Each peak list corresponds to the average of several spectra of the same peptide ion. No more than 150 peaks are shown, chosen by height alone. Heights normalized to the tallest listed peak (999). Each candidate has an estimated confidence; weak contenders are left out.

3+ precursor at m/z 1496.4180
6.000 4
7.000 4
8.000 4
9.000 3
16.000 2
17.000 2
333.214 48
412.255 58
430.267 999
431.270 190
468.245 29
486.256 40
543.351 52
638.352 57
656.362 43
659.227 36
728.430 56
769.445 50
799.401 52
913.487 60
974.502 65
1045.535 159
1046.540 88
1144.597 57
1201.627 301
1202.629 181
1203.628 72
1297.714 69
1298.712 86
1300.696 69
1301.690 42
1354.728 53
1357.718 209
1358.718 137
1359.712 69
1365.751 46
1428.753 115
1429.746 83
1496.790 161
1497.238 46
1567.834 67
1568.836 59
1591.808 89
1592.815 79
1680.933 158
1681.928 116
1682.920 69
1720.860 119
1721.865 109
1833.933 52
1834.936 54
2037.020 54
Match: SLADVLGIKPEEIMAIGDQENDIAMIEYAGVGVAMDNAIPSVK - 90%
Modifications: none | Molecular formula: C195H320N48O66S3 | Calculated mass: 4486.2321 Da | Backbone bonds with an ion: 20 of 42 | Order taken from the database: S1-V5, L6-G7, K9-I13, M14-A15, G17-M25, M35-D36, N37-A38, S41-K43
Marked peaks: 333.21 (y3), 412.26 (y4-H2O), 430.27 (y4), 431.27 (y4 iso1), 468.25 (b5-H2O), 486.26 (b5), 543.35 (y5), 638.35 (b7-H2O), 656.36 (b7), 728.43 (y7), 769.45 (b8), 974.50 (y9), 1045.54 (y10), 1046.54 (y10 iso1), 1144.60 (y11), 1201.63 (y12), 1202.63 (y12 iso1), 1203.63 (y12 iso2), 1300.70 (y13), 1301.69 (y13 iso1), 1357.72 (y14), 1358.72 (y14 iso1), 1359.71 (y14 iso2), 1365.75 (b13), 1428.75 (y15), 1429.75 (y15 iso1), 1567.83 (b15), 1568.84 (b15 iso1), 1591.81 (y16), 1592.82 (y16 iso1), 1680.93 (b16), 1681.93 (b16 iso1), 1682.92 (b16 iso2), 1720.86 (y17), 1721.87 (y17 iso1), 1833.93 (y18), 1834.94 (y18 iso1)

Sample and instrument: The sample under study is from Escherichia coli. Fragmentation method: HCD.